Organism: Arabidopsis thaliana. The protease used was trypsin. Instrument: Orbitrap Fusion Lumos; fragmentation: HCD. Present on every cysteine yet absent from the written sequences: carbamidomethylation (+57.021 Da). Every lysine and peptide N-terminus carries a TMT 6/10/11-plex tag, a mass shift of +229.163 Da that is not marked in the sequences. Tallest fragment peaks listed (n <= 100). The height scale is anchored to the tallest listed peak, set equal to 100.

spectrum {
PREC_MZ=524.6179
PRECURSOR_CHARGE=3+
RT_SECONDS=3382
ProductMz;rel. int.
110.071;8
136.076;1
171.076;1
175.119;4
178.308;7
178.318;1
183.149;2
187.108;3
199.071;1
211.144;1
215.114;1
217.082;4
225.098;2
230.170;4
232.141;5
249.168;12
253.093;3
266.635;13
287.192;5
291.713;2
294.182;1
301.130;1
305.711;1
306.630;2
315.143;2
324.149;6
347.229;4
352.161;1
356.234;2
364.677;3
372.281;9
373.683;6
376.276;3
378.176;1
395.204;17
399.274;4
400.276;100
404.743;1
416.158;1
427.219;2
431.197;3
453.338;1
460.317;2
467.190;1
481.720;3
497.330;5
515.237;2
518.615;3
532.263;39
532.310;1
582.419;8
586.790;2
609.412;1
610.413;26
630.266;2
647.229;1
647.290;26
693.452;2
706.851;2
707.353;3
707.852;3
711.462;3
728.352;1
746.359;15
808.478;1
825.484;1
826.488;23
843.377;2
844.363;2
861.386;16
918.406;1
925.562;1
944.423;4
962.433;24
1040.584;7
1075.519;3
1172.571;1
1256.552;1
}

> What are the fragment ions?
175.12	y1
232.14	y2
395.20	y3
532.26	y4
266.64	y4 2+
647.29	y5
324.15	y5 2+
746.36	y6
373.68	y6 2+
861.39	y7
431.20	y7 2+
962.43	y8
481.72	y8 2+
1075.52	y9
1172.57	y10
586.79	y10 2+
287.19	b1
400.28	b2
497.33	b3
610.41	b4
711.46	b5
826.49	b6
925.56	b7
1040.58	b8
215.11	y2-NH3
378.18	y3-NH3
515.24	y4-NH3
630.27	y5-NH3
315.14	y5-H2O 2+
728.35	y6-H2O
364.68	y6-H2O 2+
843.38	y7-H2O
844.36	y7-NH3
944.42	y8-H2O
693.45	b5-H2O
808.48	b6-H2O
372.28	a2
582.42	a4
518.62	parent-H2O 3+
183.15	int LP-CO
199.07	int TD-H2O
211.14	int LP
217.08	int TD
225.10	int DH-CO
253.09	int DH
301.13	int HY
352.16	int VDH
416.16	int DHY
427.22	int PITD
467.19	int DVDH
110.07	immonium H
136.08	immonium Y
230.17	tag ion

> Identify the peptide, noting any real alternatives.
GLPITDVDHYGR [0.99]

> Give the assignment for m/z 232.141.
The peak at m/z 232.141 is assigned to y2, which represents the last 2 residues (GR), charge 1+.